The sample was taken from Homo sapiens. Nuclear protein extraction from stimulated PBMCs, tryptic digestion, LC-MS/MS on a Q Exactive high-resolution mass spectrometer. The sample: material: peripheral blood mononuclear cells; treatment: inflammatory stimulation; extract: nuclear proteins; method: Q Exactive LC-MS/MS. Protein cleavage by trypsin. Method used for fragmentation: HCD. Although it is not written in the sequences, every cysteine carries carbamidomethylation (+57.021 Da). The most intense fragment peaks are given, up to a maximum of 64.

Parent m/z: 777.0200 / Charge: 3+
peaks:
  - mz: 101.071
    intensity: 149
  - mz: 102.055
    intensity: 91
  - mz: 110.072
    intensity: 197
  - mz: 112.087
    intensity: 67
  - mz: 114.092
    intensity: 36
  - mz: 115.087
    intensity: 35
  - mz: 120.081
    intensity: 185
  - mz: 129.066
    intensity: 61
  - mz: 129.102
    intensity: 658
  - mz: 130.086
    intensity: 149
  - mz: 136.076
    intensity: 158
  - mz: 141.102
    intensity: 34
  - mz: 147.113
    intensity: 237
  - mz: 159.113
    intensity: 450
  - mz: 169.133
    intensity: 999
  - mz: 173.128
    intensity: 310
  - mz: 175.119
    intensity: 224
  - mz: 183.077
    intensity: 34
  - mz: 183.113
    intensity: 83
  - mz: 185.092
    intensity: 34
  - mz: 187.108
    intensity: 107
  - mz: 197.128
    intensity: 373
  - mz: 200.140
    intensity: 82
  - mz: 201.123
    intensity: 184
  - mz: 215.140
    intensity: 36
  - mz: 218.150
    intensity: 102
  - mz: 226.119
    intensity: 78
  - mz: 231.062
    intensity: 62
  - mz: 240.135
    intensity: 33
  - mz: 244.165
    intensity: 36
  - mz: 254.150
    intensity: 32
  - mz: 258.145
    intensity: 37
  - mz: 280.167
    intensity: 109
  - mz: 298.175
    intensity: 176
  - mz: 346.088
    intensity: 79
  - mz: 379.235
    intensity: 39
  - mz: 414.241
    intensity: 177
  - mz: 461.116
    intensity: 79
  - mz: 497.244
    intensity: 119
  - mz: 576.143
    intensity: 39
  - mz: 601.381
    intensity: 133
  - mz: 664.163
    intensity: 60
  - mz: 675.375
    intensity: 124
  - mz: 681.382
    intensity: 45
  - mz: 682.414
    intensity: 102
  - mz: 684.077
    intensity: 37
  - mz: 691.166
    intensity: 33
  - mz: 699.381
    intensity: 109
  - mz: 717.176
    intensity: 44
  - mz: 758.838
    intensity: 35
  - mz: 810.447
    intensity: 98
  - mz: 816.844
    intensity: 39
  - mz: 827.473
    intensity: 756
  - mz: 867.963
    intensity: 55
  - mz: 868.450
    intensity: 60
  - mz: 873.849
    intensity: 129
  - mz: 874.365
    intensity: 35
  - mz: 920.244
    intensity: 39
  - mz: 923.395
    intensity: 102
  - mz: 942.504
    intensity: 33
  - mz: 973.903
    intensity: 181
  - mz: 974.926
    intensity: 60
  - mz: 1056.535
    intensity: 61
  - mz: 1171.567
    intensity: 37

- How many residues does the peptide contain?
  It has 21 residues.

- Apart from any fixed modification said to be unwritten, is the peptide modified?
  Nope.

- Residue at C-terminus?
  K = lysine.

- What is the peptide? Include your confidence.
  {"SVPVTVDDDDDDNDPENRIAK": "confident"}

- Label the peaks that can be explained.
  147.113 is y1; 218.150 is y2; 601.381 is y5; 827.473 is y7; 414.241 is y7++; 942.504 is y8; 1056.535 is y9; 1171.567 is y10; 758.838 is y13++; 873.849 is y15++; 923.395 is y16++; 973.903 is y17++; 187.108 is b2; 129.102 is y1-H2O; 130.086 is y1-NH3; 200.140 is y2-H2O; 201.123 is y2-NH3; 810.447 is y7-NH3; 159.113 is a2; 280.167 is PVT-H2O internal; 298.175 is PVT internal; 346.088 is DDD internal; 461.116 is DDDD internal; 497.244 is PENR internal; 102.055 is imm E; 112.087 is imm R-NH3